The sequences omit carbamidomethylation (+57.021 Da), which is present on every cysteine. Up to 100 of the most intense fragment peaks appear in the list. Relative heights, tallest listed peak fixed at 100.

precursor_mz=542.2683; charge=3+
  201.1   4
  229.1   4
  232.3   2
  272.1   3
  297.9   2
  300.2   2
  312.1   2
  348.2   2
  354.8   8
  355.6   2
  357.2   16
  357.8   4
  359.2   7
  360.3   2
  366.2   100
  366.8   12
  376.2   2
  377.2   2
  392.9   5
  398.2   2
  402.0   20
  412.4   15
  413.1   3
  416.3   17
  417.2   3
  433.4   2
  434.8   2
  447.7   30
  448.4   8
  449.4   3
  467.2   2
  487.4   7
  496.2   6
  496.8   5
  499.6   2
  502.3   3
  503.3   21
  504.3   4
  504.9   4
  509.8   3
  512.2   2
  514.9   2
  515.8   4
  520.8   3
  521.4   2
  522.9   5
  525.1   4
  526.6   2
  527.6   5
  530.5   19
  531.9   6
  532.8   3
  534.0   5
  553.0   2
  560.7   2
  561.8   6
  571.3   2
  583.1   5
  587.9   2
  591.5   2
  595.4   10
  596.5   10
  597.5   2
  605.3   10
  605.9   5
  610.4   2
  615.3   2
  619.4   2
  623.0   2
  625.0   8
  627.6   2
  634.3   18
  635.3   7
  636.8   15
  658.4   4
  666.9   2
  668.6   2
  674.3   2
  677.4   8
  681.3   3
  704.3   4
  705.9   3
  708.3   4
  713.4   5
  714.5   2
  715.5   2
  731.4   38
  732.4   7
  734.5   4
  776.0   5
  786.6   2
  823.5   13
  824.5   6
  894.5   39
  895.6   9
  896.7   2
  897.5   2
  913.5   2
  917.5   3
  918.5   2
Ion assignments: y2 +PR 272.1; y3 +S 359.2; y4 +G 416.3; y5 +S 503.3; y6 +M 634.3; y7 +P 731.4; y7++ 366.2; y8++ +A 402.0; y9 +D 917.5; y10++ +L 515.8; b5 595.4; b7 +LD 823.5; b7++ 412.4; b8 +A 894.5; b8++ 447.7; b10++ +PM 561.8; b11++ +S 605.3; y4-H2O 398.2; y7-H2O++ 357.2; y3 isotope 360.3; y4 isotope 417.2; y5 isotope 504.3; y6 isotope 635.3; y7 isotope 732.4; b7 isotope 824.5; b8 isotope 895.6; y9 isotope 918.5
Candidates, best first: {"RGAYFLDAPMSGSPR": "99%"}
Modifications: none
Formula: C71H109N21O21S
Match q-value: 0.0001
Source protein: Dehydrogenase-like protein (Tb03.27F10.410, Q57WY0)
Residues: 130-144
Organism: Trypanosoma brucei

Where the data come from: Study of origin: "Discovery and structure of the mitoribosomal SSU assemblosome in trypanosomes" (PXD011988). This one is from Trypanosoma brucei brucei TREU927. Experimental condition: strain: TREU927; material: affinity-purified mitoribosomal small subunit assembly intermediate. Cleaved with trypsin. Instrument of acquisition: LTQ Orbitrap Elite. MS2 resolution: low (0.5 m/z tolerance).